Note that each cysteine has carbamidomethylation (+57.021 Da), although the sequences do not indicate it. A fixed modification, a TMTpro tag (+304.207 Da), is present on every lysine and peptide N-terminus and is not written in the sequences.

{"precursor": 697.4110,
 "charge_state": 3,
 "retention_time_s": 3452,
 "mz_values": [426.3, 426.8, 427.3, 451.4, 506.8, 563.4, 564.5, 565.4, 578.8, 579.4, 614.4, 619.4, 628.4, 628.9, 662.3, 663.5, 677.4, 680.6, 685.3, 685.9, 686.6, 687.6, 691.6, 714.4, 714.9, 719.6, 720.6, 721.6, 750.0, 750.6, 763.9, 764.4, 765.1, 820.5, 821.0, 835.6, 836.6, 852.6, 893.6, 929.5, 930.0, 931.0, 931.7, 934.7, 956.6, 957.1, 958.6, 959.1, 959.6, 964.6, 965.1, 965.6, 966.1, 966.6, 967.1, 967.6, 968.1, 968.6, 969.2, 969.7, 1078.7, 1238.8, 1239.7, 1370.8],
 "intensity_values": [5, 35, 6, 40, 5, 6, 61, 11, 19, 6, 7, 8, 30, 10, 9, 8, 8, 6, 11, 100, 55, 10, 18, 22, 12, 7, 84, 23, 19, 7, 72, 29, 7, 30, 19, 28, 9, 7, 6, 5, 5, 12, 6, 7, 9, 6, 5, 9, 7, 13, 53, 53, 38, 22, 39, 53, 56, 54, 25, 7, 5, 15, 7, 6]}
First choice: KDCGSVDGVIK
Estimated confidence: very high
PTMs: only the fixed ones | Formula: C72[13C]21H159N17[15N]6O27S | Precursor error: +4.2 ppm | Bond coverage: 8 of 10 | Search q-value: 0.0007 | Specificity: one end was not made by the enzyme | Residues the ladder does not order: K1-D2, G4-S5
Identified fragments: 426.8 -> b2++; 451.4 -> y1; 506.8 -> b3++; 564.5 -> y2; 565.4 -> y2 iso1; 578.8 -> b5++; 628.4 -> b6++; 663.5 -> y3; 685.9 -> b7++; 691.6 -> p-H2O+++; 714.4 -> b8++; 720.6 -> y4; 721.6 -> y4 iso1; 763.9 -> b9++; 820.5 -> b10++; 835.6 -> y5; 836.6 -> y5 iso1; 852.6 -> b2; 934.7 -> y6; 1078.7 -> y8; 1238.8 -> y9; 1239.7 -> y9 iso1; 1370.8 -> b7

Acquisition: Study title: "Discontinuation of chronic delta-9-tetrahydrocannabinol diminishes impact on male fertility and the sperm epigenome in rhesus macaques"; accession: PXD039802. The specimen is from Macaca mulatta. The sample: run type: fraction series; material: seminal fluid; mixed conditions: pre-THC, moderate THC, heavy THC and post-discontinuation samples plus pooled reference. The digest was prepared with trypsin. Source instrument: Orbitrap Fusion. Low-resolution MS/MS; allow 0.5 m/z on fragment masses.